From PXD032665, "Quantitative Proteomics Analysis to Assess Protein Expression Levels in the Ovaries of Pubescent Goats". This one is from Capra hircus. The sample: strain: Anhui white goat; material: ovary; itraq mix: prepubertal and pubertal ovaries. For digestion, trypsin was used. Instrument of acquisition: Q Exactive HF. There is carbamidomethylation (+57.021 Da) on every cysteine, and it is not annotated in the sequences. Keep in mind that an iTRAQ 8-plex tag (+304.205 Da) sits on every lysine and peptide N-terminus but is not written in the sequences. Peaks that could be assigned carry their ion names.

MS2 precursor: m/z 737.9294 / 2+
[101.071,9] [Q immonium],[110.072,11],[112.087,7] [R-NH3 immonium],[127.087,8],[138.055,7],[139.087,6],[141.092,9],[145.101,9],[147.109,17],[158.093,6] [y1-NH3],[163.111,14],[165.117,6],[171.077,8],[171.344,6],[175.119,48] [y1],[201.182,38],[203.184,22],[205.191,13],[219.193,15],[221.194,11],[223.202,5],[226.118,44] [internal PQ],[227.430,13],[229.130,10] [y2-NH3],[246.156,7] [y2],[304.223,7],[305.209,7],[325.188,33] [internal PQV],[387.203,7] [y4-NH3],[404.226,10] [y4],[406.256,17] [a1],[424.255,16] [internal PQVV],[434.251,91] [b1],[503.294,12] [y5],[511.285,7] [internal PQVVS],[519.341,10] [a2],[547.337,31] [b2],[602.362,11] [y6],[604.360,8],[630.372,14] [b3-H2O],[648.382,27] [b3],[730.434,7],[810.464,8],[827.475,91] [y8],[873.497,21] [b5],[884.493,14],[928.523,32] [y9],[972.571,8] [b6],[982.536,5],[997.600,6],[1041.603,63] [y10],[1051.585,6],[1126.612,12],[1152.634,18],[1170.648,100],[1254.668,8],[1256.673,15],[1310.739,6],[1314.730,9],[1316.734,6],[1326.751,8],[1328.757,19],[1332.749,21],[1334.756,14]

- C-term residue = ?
  Arginine, written R.

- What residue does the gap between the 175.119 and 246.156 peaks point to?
  Here the gap is 71.037, a match for alanine (A) with its residue mass of 71.037.

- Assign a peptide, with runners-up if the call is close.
  ELTPQVVSAAR, 0.99

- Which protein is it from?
  Vinculin (VCL, A0A452DLF4), residues 670 to 680; number of other genes with the same peptide: 4.

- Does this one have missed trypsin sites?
  Missed cleavages: none.

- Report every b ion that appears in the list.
  b1, b2, b3, b5 and b6.